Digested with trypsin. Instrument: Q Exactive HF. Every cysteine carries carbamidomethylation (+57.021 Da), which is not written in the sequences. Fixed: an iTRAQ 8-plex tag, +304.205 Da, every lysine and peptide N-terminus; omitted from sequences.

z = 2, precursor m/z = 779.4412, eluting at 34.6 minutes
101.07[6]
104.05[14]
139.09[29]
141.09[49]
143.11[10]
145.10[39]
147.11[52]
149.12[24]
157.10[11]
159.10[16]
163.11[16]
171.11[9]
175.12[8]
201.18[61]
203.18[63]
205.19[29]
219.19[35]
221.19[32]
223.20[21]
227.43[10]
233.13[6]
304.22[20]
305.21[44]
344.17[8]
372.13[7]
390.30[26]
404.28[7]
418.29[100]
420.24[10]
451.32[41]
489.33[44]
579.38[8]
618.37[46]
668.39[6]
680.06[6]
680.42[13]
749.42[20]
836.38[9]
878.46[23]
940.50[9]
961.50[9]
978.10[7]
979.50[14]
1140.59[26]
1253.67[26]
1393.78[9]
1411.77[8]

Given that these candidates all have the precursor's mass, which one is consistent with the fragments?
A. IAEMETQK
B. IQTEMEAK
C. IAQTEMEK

A

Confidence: almost certain
Annotation: [(101.07, "immonium Q"), (104.05, "immonium M"), (390.30, "a1+"), (418.29, "b1+"), (451.32, "y1+"), (489.33, "b2+"), (579.38, "y2+"), (618.37, "b3+"), (680.42, "y3+"), (749.42, "b4+"), (878.46, "b5+"), (940.50, "y5+"), (961.50, "b6-H2O+"), (979.50, "b6+"), (1140.59, "y7+")]